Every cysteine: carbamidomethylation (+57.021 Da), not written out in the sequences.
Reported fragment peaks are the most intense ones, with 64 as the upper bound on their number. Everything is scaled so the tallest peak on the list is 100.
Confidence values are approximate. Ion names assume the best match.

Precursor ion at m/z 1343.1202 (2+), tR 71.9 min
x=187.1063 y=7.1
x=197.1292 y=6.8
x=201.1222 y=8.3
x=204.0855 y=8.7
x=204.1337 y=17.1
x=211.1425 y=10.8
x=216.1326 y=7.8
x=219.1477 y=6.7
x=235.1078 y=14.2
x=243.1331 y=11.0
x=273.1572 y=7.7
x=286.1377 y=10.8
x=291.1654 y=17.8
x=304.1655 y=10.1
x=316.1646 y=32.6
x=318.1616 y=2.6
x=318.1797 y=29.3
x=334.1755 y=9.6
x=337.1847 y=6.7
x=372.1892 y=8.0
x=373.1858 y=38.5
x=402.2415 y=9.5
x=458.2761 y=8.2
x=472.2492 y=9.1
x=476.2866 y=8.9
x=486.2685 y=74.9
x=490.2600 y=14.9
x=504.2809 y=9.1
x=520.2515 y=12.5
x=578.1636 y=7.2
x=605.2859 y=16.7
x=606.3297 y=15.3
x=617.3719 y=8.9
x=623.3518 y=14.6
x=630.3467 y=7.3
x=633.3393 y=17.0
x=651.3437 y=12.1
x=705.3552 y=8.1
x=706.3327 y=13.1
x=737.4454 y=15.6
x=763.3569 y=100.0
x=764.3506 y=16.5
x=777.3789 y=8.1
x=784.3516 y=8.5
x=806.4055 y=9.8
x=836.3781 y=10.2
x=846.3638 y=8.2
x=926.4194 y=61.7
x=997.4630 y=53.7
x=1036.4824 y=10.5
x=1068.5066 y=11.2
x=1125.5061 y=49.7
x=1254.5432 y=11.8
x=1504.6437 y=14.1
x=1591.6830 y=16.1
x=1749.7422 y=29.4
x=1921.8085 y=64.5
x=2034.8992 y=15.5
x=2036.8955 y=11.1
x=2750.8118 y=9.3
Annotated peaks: -
Putative IDs: no confident match
Precursor neutral mass: 2684.226 Da

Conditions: Taxonomy: Phaeodactylum tricornutum. Experimental condition: material: cells. The protein sample was treated with trypsin for digestion. Acquired on Q Exactive Plus.